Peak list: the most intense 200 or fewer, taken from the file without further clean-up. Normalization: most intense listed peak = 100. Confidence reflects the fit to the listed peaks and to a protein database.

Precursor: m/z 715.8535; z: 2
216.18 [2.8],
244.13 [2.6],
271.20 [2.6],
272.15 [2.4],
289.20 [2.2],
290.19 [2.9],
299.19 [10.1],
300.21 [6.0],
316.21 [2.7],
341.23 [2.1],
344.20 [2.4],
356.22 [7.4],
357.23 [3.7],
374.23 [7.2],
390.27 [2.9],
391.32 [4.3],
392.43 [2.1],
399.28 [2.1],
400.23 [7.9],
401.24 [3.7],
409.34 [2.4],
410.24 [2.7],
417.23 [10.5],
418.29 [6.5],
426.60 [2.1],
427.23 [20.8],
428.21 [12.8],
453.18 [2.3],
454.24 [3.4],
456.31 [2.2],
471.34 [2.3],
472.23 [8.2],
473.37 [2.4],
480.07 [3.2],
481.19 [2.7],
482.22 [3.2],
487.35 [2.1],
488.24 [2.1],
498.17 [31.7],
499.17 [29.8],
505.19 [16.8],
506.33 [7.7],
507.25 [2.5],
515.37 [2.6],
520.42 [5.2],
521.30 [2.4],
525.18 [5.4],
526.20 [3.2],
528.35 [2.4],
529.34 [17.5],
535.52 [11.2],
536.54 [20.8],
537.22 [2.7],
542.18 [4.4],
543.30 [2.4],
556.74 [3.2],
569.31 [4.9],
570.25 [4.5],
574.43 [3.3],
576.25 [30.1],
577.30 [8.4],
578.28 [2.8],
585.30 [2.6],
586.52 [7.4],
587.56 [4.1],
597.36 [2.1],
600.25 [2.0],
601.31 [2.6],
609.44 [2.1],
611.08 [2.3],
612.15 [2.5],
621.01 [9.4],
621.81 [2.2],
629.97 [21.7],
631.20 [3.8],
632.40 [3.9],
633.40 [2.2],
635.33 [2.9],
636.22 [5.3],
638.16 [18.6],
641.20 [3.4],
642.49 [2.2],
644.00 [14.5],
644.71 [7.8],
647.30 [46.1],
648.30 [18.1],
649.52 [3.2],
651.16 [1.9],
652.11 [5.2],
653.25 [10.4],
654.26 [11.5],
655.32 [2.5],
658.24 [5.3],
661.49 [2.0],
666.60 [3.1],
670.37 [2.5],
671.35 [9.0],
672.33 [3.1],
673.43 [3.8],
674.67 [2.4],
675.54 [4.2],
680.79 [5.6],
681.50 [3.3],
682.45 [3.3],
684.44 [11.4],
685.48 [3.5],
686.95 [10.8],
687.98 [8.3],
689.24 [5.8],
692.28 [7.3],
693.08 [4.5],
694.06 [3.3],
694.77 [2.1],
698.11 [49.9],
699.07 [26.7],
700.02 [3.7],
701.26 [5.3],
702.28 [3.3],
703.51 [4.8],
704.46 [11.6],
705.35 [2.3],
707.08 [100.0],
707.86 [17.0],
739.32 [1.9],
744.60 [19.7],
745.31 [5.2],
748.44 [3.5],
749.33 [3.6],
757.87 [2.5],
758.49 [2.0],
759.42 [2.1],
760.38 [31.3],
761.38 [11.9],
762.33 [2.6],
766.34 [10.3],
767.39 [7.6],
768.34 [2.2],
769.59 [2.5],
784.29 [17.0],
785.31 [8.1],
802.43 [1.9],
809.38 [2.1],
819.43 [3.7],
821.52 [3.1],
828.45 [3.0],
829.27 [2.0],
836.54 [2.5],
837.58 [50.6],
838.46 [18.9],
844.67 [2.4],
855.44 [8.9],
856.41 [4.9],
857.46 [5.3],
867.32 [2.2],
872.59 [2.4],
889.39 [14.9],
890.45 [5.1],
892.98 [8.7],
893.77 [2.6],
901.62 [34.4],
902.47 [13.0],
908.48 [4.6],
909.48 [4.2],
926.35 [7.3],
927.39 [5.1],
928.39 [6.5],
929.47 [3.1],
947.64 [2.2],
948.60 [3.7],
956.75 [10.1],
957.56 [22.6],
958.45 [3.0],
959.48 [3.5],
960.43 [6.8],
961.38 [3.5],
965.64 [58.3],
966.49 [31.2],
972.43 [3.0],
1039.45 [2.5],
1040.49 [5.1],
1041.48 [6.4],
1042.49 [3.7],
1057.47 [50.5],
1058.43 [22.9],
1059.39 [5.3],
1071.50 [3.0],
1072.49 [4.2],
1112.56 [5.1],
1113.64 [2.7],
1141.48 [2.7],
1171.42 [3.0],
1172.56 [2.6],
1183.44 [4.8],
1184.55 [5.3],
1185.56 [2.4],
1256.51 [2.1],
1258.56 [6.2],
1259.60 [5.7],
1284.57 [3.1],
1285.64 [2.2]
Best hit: TASNPAEIAANTDR
How sure: probable, 90%
Modified residues: none
Theoretical neutral mass: 1429.6797 Da
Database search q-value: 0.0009
Stretches of unproven order: T1-A2, S3-N4, N11-T12
Marked peaks:
290.19,y2
505.19,y4
576.25,y5
647.30,y6
760.38,y7
889.39,y8
960.43,y9
1057.47,y10
529.34,y10^2
1258.56,y12
629.97,y12^2
542.18,b6
671.35,b7
784.29,b8
855.44,b9
926.35,b10
1141.48,b12
1256.51,b13
1039.45,y10-18
356.22,b4-18
453.18,b5-18
454.24,b5-17
525.18,b6-17
653.25,b7-18
654.26,b7-17
766.34,b8-18
707.08,precursor-18^2
506.33,y4 isotope
577.30,y5 isotope
648.30,y6 isotope
655.32,b7-17 isotope
672.33,b7 isotope
761.38,y7 isotope
785.31,b8 isotope
856.41,b9 isotope
890.45,y8 isotope
927.39,b10 isotope
961.38,y9 isotope
1058.43,y10 isotope
1259.60,y12 isotope

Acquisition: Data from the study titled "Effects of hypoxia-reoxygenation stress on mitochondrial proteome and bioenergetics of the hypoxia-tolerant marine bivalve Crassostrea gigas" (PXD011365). Derived from Magallana gigas. The protease used was trypsin. Fragments were measured at unit resolution, so match them within 0.5 m/z.